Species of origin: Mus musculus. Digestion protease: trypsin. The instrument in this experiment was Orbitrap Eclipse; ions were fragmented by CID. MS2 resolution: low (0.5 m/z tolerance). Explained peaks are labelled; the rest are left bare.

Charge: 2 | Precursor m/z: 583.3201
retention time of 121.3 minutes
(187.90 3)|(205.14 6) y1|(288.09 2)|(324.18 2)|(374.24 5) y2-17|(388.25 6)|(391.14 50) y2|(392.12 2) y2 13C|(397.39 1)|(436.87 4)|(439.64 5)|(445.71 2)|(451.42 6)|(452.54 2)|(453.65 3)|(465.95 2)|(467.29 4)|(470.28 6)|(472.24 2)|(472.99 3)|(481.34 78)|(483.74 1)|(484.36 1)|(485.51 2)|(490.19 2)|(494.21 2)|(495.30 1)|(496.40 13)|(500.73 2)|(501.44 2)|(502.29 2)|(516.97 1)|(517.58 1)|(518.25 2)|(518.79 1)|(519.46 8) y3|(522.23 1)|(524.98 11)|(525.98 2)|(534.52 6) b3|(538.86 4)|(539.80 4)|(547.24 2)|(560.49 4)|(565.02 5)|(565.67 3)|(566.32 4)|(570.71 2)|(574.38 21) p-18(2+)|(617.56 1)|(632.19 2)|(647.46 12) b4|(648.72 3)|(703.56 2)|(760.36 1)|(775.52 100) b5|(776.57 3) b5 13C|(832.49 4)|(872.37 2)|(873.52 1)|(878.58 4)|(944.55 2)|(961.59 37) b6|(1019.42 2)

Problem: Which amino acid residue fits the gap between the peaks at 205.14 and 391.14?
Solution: They sit 186.00 apart, and that matches tryptophan (W) (residue mass 186.08).

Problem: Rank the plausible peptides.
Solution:
1) (+304.21)-TGALQWW (confidence 99%)

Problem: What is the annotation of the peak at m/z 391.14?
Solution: You are looking at y2 at m/z 391.14, which corresponds to the last 2 residues (WW), charge 1+.